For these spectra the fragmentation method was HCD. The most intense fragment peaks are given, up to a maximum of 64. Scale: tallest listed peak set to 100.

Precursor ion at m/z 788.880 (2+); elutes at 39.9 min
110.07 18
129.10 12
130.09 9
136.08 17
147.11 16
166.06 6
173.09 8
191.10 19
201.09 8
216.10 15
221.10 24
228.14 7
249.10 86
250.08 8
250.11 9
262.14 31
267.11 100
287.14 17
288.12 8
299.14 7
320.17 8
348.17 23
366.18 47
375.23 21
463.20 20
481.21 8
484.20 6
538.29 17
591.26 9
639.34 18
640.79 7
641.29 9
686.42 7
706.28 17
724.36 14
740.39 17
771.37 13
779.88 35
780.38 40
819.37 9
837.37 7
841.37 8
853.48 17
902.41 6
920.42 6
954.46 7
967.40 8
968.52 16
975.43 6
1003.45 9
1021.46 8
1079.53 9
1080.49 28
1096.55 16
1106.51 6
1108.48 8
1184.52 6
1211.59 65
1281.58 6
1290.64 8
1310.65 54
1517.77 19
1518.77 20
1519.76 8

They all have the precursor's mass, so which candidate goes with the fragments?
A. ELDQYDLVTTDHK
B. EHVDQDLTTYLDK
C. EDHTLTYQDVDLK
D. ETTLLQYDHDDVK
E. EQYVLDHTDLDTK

B fits best. How many b and y ions match? 2 for A, 15 for B, 3 for C, 2 for D and 2 for E.

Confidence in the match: confident
Fragment annotation: Imm-H = 110.07, y1-H2O = 129.10, y1-NH3 = 130.09, Imm-Y = 136.08, y1 = 147.11, b2-H2O = 249.10, y2 = 262.14, b2 = 267.11, b3-H2O = 348.17, b3 = 366.18, y3 = 375.23, b4-H2O = 463.20, b4 = 481.21, y4 = 538.29, b5-H2O = 591.26, y5 = 639.34, b6-H2O = 706.28, y12 2+ = 724.36, y6 = 740.39, parent-H2O 2+ = 779.88, parent-H2O 2+ isotope = 780.38, b7-H2O = 819.37, b7 = 837.37, y7 = 853.48, b8-H2O = 920.42, b9-H2O = 1021.46, y9-NH3 = 1079.53, y9 = 1096.55, b10-H2O = 1184.52, y10 = 1211.59, y11 = 1310.65